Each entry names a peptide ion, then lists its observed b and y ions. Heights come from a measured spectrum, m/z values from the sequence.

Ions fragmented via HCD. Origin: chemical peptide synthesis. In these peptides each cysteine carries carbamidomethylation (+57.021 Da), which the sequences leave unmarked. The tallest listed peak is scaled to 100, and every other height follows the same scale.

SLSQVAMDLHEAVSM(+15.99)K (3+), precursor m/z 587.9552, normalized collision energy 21
201.1234[25] [b2]
288.1554[5] [b3]
381.1802[1] [y3]
416.2140[12] [b4]
465.7393[5] [y8²⁺]
515.2824[4] [b5]
523.2527[3] [y9²⁺]
586.3195[1] [b6]
588.7730[9] [y10²⁺]
624.2916[43] [y11²⁺]
641.8085[1] [b12²⁺]
673.8258[32] [y12²⁺]
737.8550[13] [y13²⁺]
781.3711[100] [y14²⁺]

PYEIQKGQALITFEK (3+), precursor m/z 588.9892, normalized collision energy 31
147.1128[67] [y1]
261.1234[80] [b2]
276.1554[29] [y2]
390.1660[73] [b3]
408.7162[4] [b7²⁺]
423.2238[31] [y3]
472.7455[8] [b8²⁺]
503.2500[24] [b4]
503.7820[4] [y9²⁺]
508.2640[10] [b9²⁺]
524.2715[61] [y4]
564.8060[12] [b10²⁺]
567.8295[31] [y10²⁺]
621.3481[6] [b11²⁺]
631.3086[20] [b5]
631.8588[20] [y11²⁺]
637.3555[41] [y5]
671.8719[6] [b12²⁺]
688.4008[43] [y12²⁺]
745.4061[8] [b13²⁺]
750.4396[27] [y6]
752.9221[100] [y13²⁺]
759.4036[4] [b6]
809.9274[4] [b14²⁺]
821.4767[37] [y7]
834.4538[94] [y14²⁺]
949.5353[10] [y8]
1006.5568[49] [y9]
1015.5208[4] [b9]
1128.6047[4] [b10]
1134.6517[20] [y10]
1262.7103[6] [y11]

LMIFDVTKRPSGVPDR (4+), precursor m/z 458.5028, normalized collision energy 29
175.1190[14] [y1]
194.1030[3] [y3²⁺]
245.1318[19] [b2]
371.5439[2] [y10³⁺]
387.1987[6] [y3]
404.5667[4] [y11³⁺]
442.2408[4] [y8²⁺]
442.9090[9] [y12³⁺]
486.2671[1] [y4]
491.9318[41] [y13³⁺]
506.2883[8] [y9²⁺]
529.6265[69] [y14³⁺]
556.8122[31] [y10²⁺]
573.3066[37] [y15³⁺]
606.3464[28] [y11²⁺]
663.8599[85] [y12²⁺]
727.3734[4] [y7]
737.3940[100] [y13²⁺]
793.9361[8] [y14²⁺]

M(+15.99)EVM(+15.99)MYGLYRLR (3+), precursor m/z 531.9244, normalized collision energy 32
175.1190[31] [y1]
277.0853[27] [b2]
288.2030[5] [y2]
376.1537[17] [b3]
389.2401[16] [y6²⁺]
470.7718[40] [y7²⁺]
536.2921[68] [y8²⁺]
609.8098[100] [y9²⁺]
659.3439[68] [y10²⁺]
723.8652[27] [y11²⁺]
777.4730[7] [y6]
940.5363[4] [y7]

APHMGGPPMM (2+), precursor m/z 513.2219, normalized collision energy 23
150.0583[50] [y1]
281.0988[6] [y2]
306.1561[3] [b3]
324.6497[23] [b7²⁺]
373.1761[100] [b8²⁺]
378.1516[17] [y3]
437.1966[4] [b4]
438.6964[49] [b9²⁺]
475.2043[12] [y4]
477.7033[2] [y9²⁺]
494.2180[1] [b5]
532.2258[2] [y5]
551.2395[10] [b6]
589.2473[3] [y6]
648.2922[25] [b7]
720.2878[3] [y7]
745.3450[5] [b8]
876.3855[74] [b9]

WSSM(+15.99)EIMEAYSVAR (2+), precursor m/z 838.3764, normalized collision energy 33
175.1190[15] [y1]
246.1561[11] [y2]
274.1186[8] [b2]
345.2245[4] [y3]
361.1506[2] [b3]
432.2565[18] [y4]
508.1860[3] [b4]
595.3198[19] [y5]
637.2286[4] [b5]
666.3569[34] [y6]
795.3995[46] [y7]
926.4400[100] [y8]
1039.5240[41] [y9]
1168.5667[30] [y10]
1315.6021[4] [y11]
1402.6342[9] [y12]
1489.6661[8] [y13]

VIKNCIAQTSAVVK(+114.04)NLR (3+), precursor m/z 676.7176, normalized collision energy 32
175.1190[24] [y1]
213.1598[17] [b2]
288.2030[12] [y2]
372.2298[18] [y5²⁺]
402.2459[25] [y3]
421.7640[7] [y6²⁺]
514.7815[5] [b9²⁺]
558.2975[5] [b10²⁺]
615.3283[14] [b5]
644.3839[61] [y4]
728.4124[9] [b6]
743.4523[100] [y5]
799.4495[21] [b7]
842.5207[65] [y6]
908.4965[31] [y15²⁺]
913.5578[59] [y7]
927.5081[8] [b8]
1000.5898[72] [y8]
1101.6375[49] [y9]
1186.6249[8] [b11]
1229.6960[15] [y10]
1300.7332[15] [y11]

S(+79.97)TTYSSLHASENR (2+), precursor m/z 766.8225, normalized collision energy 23
289.1619[38] [y2]
370.1010[14] [b3]
500.7440[25] [y9²⁺]
505.2365[55] [y4]
576.2736[62] [y5]
582.2756[50] [y10²⁺]
632.7994[60] [y11²⁺]
683.3233[75] [y12²⁺]
713.3325[100] [y6]
826.4166[25] [y7]
913.4486[34] [y8]
957.3713[37] [b8]
1000.4807[90] [y9]
1028.4084[31] [b9]
1163.5439[21] [y10]
1244.4830[24] [b11]

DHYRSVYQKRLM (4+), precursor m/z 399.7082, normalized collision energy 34
150.0583[45] [y1]
253.0931[100] [b2]
263.1424[12] [y2]
274.1729[3] [y4²⁺]
286.6324[18] [b4²⁺]
330.1484[37] [b5²⁺]
379.6826[59] [b6²⁺]
394.2255[6] [y9³⁺]
416.1565[5] [b3]
419.2435[81] [y3]
419.7338[12] [y6²⁺]
445.2302[34] [b10³⁺]
448.5799[42] [y10³⁺]
461.2143[18] [b7²⁺]
482.9249[17] [b11³⁺]
494.2662[18] [y11³⁺]
512.7841[4] [y8²⁺]
525.2436[3] [b8²⁺]
547.3384[82] [y4]
572.2576[5] [b4]
590.8346[3] [y9²⁺]
659.2896[9] [b5]
672.3663[6] [y10²⁺]
675.3970[24] [y5]
758.3580[21] [b6]
838.4604[5] [y6]
921.4213[5] [b7]

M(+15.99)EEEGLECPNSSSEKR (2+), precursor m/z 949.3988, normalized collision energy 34
175.1190[20] [y1]
277.0853[33] [b2]
303.2139[19] [y2]
406.1279[32] [b3]
432.2565[2] [y3]
452.7278[2] [y8²⁺]
519.2885[7] [y4]
532.7431[4] [y9²⁺]
535.1705[8] [b4]
592.1919[8] [b5]
597.2644[2] [y10²⁺]
606.3206[10] [y5]
682.3171[5] [y12²⁺]
693.3526[13] [y6]
705.2760[5] [b6]
746.8384[4] [y13²⁺]
807.3955[7] [y7]
811.3597[5] [y14²⁺]
834.3186[3] [b7]
875.8810[1] [y15²⁺]
904.4483[100] [y8]
1064.4789[66] [y9]
1193.5215[53] [y10]
1306.6056[13] [y11]
1363.6271[37] [y12]
1492.6697[18] [y13]
1621.7123[7] [y14]

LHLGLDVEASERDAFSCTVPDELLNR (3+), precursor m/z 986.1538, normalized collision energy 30
175.1190[7] [y1]
251.1503[100] [b2]
364.2343[35] [b3]
421.2558[7] [b4]
515.3300[5] [y4]
534.3398[5] [b5]
644.3726[18] [y5]
649.3668[6] [b6]
748.4352[3] [b7]
856.4523[24] [y7]
877.4778[3] [b8]
896.9360[5] [y15²⁺]
955.5208[4] [y8]
1001.4704[2] [b18²⁺]
1004.9733[3] [y17²⁺]
1040.4918[11] [y18²⁺]
1056.5684[2] [y9]
1105.0132[7] [y19²⁺]
1154.5474[15] [y20²⁺]
1212.0608[13] [y21²⁺]
1216.5990[1] [y10]
1268.6028[6] [y22²⁺]
1297.1135[42] [y23²⁺]
1303.6311[2] [y11]
1353.6556[51] [y24²⁺]
1521.7366[3] [y13]

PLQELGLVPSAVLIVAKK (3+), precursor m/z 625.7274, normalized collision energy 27
147.1128[3] [y1]
211.1441[8] [b2]
339.2027[10] [b3]
346.2449[1] [y3]
445.3133[5] [y4]
468.2453[7] [b4]
513.3395[100] [y10²⁺]
558.3973[8] [y5]
562.8737[10] [y11²⁺]
581.3293[10] [b5]
619.4158[1] [y12²⁺]
638.3508[18] [b6]
647.9265[11] [y13²⁺]
671.4814[10] [y6]
704.4685[4] [y14²⁺]
751.4349[49] [b7]
768.9898[6] [y15²⁺]
770.5499[7] [y7]
833.0191[15] [y16²⁺]
841.5870[6] [y8]
850.5033[31] [b8]
889.5612[3] [y17²⁺]
928.6190[9] [y9]
1025.6718[57] [y10]
1105.6252[2] [b11]